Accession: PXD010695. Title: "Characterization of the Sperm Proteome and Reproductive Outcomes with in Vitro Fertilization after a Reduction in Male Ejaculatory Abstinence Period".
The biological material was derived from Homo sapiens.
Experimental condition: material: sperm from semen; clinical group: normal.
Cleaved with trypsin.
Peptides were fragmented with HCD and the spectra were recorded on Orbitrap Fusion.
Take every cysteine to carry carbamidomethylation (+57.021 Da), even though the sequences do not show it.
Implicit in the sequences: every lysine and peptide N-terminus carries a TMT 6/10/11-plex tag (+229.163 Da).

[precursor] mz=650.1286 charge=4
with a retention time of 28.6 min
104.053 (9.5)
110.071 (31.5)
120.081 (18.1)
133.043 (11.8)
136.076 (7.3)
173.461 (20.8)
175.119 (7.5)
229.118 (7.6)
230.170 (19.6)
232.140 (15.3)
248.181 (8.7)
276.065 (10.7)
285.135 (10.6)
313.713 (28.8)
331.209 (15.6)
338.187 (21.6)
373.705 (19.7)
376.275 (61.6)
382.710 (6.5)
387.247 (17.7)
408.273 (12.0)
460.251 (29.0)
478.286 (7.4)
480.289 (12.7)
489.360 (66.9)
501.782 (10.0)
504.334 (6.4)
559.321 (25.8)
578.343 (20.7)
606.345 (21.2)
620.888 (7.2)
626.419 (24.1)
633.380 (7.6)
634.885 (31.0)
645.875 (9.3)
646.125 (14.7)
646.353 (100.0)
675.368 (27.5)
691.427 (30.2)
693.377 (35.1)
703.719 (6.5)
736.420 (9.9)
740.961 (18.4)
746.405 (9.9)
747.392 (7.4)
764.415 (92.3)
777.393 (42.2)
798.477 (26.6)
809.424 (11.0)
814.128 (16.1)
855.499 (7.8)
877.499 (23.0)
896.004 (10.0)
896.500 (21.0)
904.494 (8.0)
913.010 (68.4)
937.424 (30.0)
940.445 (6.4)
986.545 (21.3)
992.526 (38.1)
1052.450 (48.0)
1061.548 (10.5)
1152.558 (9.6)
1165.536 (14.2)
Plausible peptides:
1. DLKPENILVDNDFHIK (99%)
Mods: only the fixed ones
Calculated monoisotopic mass: 2596.4833 Da
Intensity explained: 39%
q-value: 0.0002
Observed mass: 2596.485 Da
Peaks accounted for:
104.053 (9.5) [?]
110.071 (31.5) [imm(H)]
120.081 (18.1) [imm(F)]
133.043 (11.8) [?]
136.076 (7.3) [?]
173.461 (20.8) [?]
175.119 (7.5) [?]
229.118 (7.6) [?]
230.170 (19.6) [cleaved tag]
232.140 (15.3) [?]
248.181 (8.7) [?]
276.065 (10.7) [?]
285.135 (10.6) [?]
313.713 (28.8) [y3^2]
331.209 (15.6) [?]
338.187 (21.6) [?]
373.705 (19.7) [?]
376.275 (61.6) [y1]
382.710 (6.5) [?]
387.247 (17.7) [y4^2]
408.273 (12.0) [b3^2]
460.251 (29.0) [?]
478.286 (7.4) [?]
480.289 (12.7) [?]
489.360 (66.9) [y2]
501.782 (10.0) [y6^2]
504.334 (6.4) [?]
559.321 (25.8) [?]
578.343 (20.7) [b6^2]
606.345 (21.2) [?]
620.888 (7.2) [?]
626.419 (24.1) [y3]
633.380 (7.6) [?]
634.885 (31.0) [b7^2]
645.875 (9.3) [precursor-NH3^4]
646.125 (14.7) [precursor-NH3^4 isotope]
646.353 (100.0) [?]
675.368 (27.5) [?]
691.427 (30.2) [b8^2]
693.377 (35.1) [?]
703.719 (6.5) [b14^3]
736.420 (9.9) [?]
740.961 (18.4) [b9^2]
746.405 (9.9) [?]
747.392 (7.4) [?]
764.415 (92.3) [?]
777.393 (42.2) [?]
798.477 (26.6) [b10^2]
809.424 (11.0) [?]
814.128 (16.1) [?]
855.499 (7.8) [b11^2]
877.499 (23.0) [?]
896.004 (10.0) [?]
896.500 (21.0) [?]
904.494 (8.0) [b12-NH3^2]
913.010 (68.4) [b12^2]
937.424 (30.0) [?]
940.445 (6.4) [?]
986.545 (21.3) [b13^2]
992.526 (38.1) [?]
1052.450 (48.0) [?]
1061.548 (10.5) [?]
1152.558 (9.6) [?]
1165.536 (14.2) [?]